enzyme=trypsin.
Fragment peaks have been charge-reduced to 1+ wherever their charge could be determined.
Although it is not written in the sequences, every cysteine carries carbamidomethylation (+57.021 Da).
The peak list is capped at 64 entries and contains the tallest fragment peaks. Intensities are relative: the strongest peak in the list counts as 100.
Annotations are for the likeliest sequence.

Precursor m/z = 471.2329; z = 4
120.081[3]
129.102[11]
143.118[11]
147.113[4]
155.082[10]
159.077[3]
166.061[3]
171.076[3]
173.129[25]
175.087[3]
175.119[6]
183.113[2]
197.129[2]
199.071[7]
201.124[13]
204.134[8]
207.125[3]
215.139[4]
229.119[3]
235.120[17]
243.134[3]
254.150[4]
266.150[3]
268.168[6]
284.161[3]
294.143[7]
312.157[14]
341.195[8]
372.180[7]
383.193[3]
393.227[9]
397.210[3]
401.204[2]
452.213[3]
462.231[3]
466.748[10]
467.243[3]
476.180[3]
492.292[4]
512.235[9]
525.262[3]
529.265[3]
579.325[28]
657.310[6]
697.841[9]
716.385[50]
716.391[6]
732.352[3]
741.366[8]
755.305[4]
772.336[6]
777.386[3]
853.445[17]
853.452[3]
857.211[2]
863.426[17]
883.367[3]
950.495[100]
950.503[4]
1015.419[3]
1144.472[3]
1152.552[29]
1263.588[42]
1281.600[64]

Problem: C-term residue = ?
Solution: Arginine, R.

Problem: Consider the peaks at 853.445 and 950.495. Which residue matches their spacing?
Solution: Delta = 97.050; match: proline (P) (residue mass 97.053).

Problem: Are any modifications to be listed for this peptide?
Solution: No modification to report.

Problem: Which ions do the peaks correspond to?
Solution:
| m/z | ion |
|---|---|
| 175.119 | y1+ |
| 393.227 | y3+ |
| 492.292 | y4+ |
| 579.325 | y5+ |
| 716.385 | y6+ |
| 853.445 | y7+ |
| 950.495 | y8+ |
| 1152.552 | y10+ |
| 1281.600 | y11+ |
| 697.841 | y12++ |
| 741.366 | y13++ |
| 401.204 | b4+ |
| 466.748 | y8-H2O++ |
| 467.243 | y8-NH3++ |
| 1263.588 | y11-H2O+ |
| 732.352 | y13-H2O++ |
| 199.071 | b2-H2O+ |
| 312.157 | b3-H2O+ |
| 383.193 | b4-H2O+ |
| 159.077 | internal AS |
| 173.129 | internal SI-CO |
| 183.113 | internal SI-H2O |
| 201.124 | internal SI |
| 207.125 | internal PH-CO |
| 215.139 | internal LE-CO |
| 235.120 | internal PH |
| 243.134 | internal LE |
| 372.180 | internal PHH |
| 120.081 | imm(F) |

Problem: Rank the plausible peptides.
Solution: ESIASLESDPHHSVAFR (very strong, 99%)

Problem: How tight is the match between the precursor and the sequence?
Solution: Expected m/z 471.2327; deviation +0.4 ppm.